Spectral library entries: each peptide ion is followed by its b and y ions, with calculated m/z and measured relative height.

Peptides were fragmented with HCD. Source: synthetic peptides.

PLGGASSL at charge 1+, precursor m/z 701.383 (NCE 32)
-----
(132.102 30) <y1>
(211.144 530) <b2>
(219.134 190) <y2>
(268.166 480) <b3>
(306.166 220) <y3>
(325.187 630) <b4>
(396.224 1000) <b5>
(434.225 60) <y5>
(483.256 520) <b6>
(491.246 320) <y6>
(570.288 190) <b7>
(604.330 200) <y7>
-----

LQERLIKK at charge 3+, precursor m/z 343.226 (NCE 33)
-----
(147.113 1000) <y1>
(242.150 80) <b2>
(275.208 270) <y2>
(329.242 30) <y5 2+>
(393.763 230) <y6 2+>
(457.793 380) <y7 2+>
(527.294 430) <b4>
(640.378 840) <b5>
-----

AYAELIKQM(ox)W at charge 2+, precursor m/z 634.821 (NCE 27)
-----
(205.097 237) <y1>
(235.108 1000) <b2>
(306.145 474) <b3>
(352.133 158) <y2>
(417.731 39) <y6 2+>
(435.187 368) <b4>
(459.258 26) <b8 2+>
(480.191 171) <y3>
(517.771 39) <y8 2+>
(532.776 26) <b9 2+>
(548.271 263) <b5>
(599.302 39) <y9 2+>
(608.286 895) <y4>
(661.356 118) <b6>
(721.370 855) <y5>
(789.451 26) <b7>
(834.454 645) <y6>
(917.509 132) <b8>
(963.497 460) <y7>
(1034.534 763) <y8>
(1064.544 145) <b9>
-----

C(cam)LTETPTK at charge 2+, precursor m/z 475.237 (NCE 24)
-----
(147.113 30) <y1>
(248.160 10) <y2>
(274.122 270) <b2>
(338.679 20) <y6 2+>
(345.213 130) <y3>
(375.170 60) <b3>
(446.261 110) <y4>
(504.212 10) <b4>
(575.304 120) <y5>
(605.260 20) <b5>
(676.351 1000) <y6>
(789.435 80) <y7>
-----

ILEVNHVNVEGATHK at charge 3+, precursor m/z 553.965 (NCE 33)
-----
(147.113 60) <y1>
(227.175 380) <b2>
(284.172 160) <y2>
(353.698 20) <b6 2+>
(356.218 50) <b3>
(385.219 70) <y3>
(456.257 30) <y4>
(460.253 20) <b8 2+>
(513.278 170) <y5>
(546.283 190) <y10 2+>
(603.305 230) <y11 2+>
(642.321 160) <y6>
(652.839 220) <y12 2+>
(706.388 30) <b6>
(717.360 1000) <y13 2+>
(741.389 90) <y7>
(773.902 740) <y14 2+>
(805.457 10) <b7>
(855.432 330) <y8>
(919.500 30) <b8>
(954.500 200) <y9>
(1091.559 70) <y10>
(1205.602 30) <y11>
-----

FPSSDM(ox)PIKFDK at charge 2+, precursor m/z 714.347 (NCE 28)
-----
(147.113 158) <y1>
(245.128 158) <b2>
(262.140 158) <y2>
(332.160 79) <b3>
(409.208 211) <y3>
(419.193 26) <b4>
(534.219 118) <b5>
(537.303 171) <y4>
(548.771 26) <y9 2+>
(583.781 53) <b10 2+>
(592.287 158) <y10 2+>
(640.813 1000) <y11 2+>
(681.255 66) <b6>
(747.440 197) <y6>
(891.392 105) <b8>
(894.475 145) <y7>
(1009.502 66) <y8>
(1019.487 92) <b9>
(1096.534 92) <y9>
(1166.555 53) <b10>
(1183.566 342) <y10>
(1280.619 66) <y11>
(1281.582 92) <b11>
-----

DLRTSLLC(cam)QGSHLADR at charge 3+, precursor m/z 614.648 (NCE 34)
-----
(175.119 660) <y1>
(229.118 30) <b2>
(287.153 20) <b5 2+>
(290.146 80) <y2>
(306.167 370) <y5 2+>
(343.695 30) <b6 2+>
(349.683 120) <y6 2+>
(361.183 460) <y3>
(378.193 160) <y7 2+>
(385.219 90) <b3>
(400.237 70) <b7 2+>
(442.223 50) <y8 2+>
(474.267 640) <y4>
(480.253 40) <b8 2+>
(486.267 30) <b4>
(522.238 200) <y9 2+>
(544.282 10) <b9 2+>
(572.793 50) <b10 2+>
(573.299 300) <b5>
(578.780 70) <y10 2+>
(611.326 460) <y5>
(635.322 20) <y11 2+>
(678.838 30) <y12 2+>
(684.838 110) <b12 2+>
(686.383 1000) <b6>
(698.358 340) <y6>
(729.362 40) <y13 2+>
(741.380 50) <b13 2+>
(755.379 870) <y7>
(776.899 60) <b14 2+>
(799.467 900) <b7>
(807.412 20) <y14 2+>
(834.412 90) <b15 2+>
(883.438 350) <y8>
(959.498 190) <b8>
(1043.469 250) <y9>
(1087.556 50) <b9>
(1144.578 60) <b10>
(1156.553 30) <y10>
(1231.610 120) <b11>
-----

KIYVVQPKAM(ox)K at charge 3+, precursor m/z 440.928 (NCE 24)
-----
(147.113 58) <y1>
(242.186 96) <b2>
(295.670 192) <y5 2+>
(302.197 38) <b5 2+>
(359.699 19) <y6 2+>
(365.185 58) <y3>
(366.226 38) <b6 2+>
(405.250 38) <b3>
(409.234 173) <y7 2+>
(458.768 192) <y8 2+>
(493.280 19) <y4>
(504.318 173) <b4>
(540.299 1000) <y9 2+>
(587.836 19) <b10 2+>
(590.333 462) <y5>
(596.842 500) <y10 2+>
(603.386 173) <b5>
(718.392 58) <y6>
(731.445 38) <b6>
(817.460 115) <y7>
(916.528 38) <y8>
-----

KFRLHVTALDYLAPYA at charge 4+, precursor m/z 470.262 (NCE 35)
-----
(253.118 120) <y2>
(341.711 30) <b5 2+>
(350.171 370) <y3>
(391.245 50) <b6 2+>
(394.565 10) <b10 3+>
(421.208 80) <y4>
(441.769 100) <b7 2+>
(477.288 410) <b8 2+>
(533.830 130) <b9 2+>
(591.343 1000) <b10 2+>
(672.875 400) <b11 2+>
(682.415 40) <b5>
(729.417 140) <b12 2+>
(764.935 90) <b13 2+>
(781.483 30) <b6>
(1181.679 20) <b10>
-----

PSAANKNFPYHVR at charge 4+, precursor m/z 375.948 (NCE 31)
-----
(175.119 350) <y1>
(185.092 150) <b2>
(206.127 180) <y3 2+>
(256.129 210) <b3>
(274.187 410) <y2>
(287.658 70) <y4 2+>
(327.166 150) <b4>
(336.185 580) <y5 2+>
(342.177 40) <b7 2+>
(354.194 20) <y8 3+>
(392.209 30) <y9 3+>
(409.719 130) <y6 2+>
(411.246 780) <y3>
(415.711 60) <b8 2+>
(415.888 30) <y10 3+>
(439.567 30) <y11 3+>
(441.209 60) <b5>
(466.741 20) <y7 2+>
(468.577 30) <y12 3+>
(530.788 70) <y8 2+>
(574.310 530) <y4>
(587.809 40) <y9 2+>
(623.328 70) <y10 2+>
(658.847 20) <y11 2+>
(671.362 1000) <y5>
(683.347 20) <b7>
(818.431 280) <y6>
(830.416 20) <b8>
(932.474 160) <y7>
(1060.569 10) <y8>
-----

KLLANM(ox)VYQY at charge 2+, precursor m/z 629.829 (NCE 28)
-----
(182.081 450) <y1>
(242.186 60) <b2>
(310.140 330) <y2>
(344.197 410) <b6 2+>
(355.270 130) <b3>
(393.731 160) <b7 2+>
(426.307 120) <b4>
(473.203 100) <y3>
(475.262 120) <b8 2+>
(539.292 60) <b9 2+>
(540.350 70) <b5>
(687.386 340) <b6>
(719.307 20) <y5>
(786.454 1000) <b7>
(949.518 700) <b8>
(1077.576 270) <b9>
-----